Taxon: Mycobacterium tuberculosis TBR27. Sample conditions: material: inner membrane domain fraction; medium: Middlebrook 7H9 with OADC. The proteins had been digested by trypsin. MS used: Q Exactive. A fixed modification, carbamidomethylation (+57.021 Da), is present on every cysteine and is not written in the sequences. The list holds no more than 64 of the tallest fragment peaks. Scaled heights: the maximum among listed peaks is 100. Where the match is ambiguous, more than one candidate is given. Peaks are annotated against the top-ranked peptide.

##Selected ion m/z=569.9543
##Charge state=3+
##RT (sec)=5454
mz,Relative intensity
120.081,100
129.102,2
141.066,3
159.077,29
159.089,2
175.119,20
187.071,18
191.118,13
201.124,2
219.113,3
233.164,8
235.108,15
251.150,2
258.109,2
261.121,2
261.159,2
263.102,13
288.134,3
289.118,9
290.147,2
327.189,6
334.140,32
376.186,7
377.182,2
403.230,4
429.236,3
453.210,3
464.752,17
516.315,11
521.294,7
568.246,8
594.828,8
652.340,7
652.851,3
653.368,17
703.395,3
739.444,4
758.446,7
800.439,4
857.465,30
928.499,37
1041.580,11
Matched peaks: imm F 120.08 | a2 159.08 | y1 175.12 | b2 187.07 | AF-CO internal 191.12 | AF internal 219.11 | FL-CO internal 233.16 | DF-CO internal 235.11 | HI internal 251.15 | FL internal 261.16 | DF internal 263.10 | y2 290.15 | y5++ 327.19 | b3 334.14 | DFL internal 376.19 | DFL internal isotope 377.18 | y3 403.23 | y7++ 429.24 | y8++ 464.75 | y4 516.32 | y9++ 521.29 | y10++ 594.83 | y11++ 652.34 | y11++ isotope 652.85 | y5 653.37 | y6 800.44 | y7 857.47 | y8 928.50 | y9 1041.58
Possible peptides:
1. DAFADFLAGFHIIDR [0.99]
Modifications: none
Calculated monoisotopic mass: 1706.8417 Da
Error: -0.3 ppm
Share of listed intensity explained: 90%
Backbone bonds with an ion: 13 of 14
Source protein: Glucose-6-phosphate isomerase (pgi, P9WN69)
Position in protein: 290-304
Protein's organism: Mycobacterium tuberculosis